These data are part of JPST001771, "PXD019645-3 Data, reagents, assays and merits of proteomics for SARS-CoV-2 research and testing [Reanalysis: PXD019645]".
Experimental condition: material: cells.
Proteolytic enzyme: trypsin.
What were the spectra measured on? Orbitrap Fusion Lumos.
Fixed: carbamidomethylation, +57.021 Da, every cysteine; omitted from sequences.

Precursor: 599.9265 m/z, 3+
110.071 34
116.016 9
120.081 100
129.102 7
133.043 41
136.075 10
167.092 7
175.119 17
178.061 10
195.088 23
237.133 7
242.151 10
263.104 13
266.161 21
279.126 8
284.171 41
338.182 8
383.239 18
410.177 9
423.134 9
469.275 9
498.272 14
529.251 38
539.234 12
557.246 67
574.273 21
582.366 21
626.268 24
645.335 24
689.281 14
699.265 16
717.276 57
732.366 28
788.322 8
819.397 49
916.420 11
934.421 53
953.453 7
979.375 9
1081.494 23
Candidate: GHGTGFCFDSSFDVHK (confidence 99%)
PTMs: only the fixed ones
Calculated monoisotopic mass: 1796.7577 Da
Neutral mass: 1796.758 Da
Stretches of unproven order: G1-H2, G3-G5, F12-D13, H15-K16
Fragment matches: 110.071 is immonium H | 120.081 is immonium F | 129.102 is y1-18 | 133.043 is immonium C(cam) | 167.092 is a2 | 195.088 is b2 | 237.133 is internal VH | 263.104 is internal FD | 266.161 is y2-18 | 279.126 is b6(2+) | 284.171 is y2 | 383.239 is y3 | 410.177 is b5 | 423.134 is internal CFD | 529.251 is a6 | 539.234 is b6-18 | 557.246 is b6 | 645.335 is y5 | 689.281 is a7 | 699.265 is b7-18 | 717.276 is b7 | 732.366 is y6 | 819.397 is y7 | 916.420 is y8-18 | 934.421 is y8 | 979.375 is b9 | 1081.494 is y9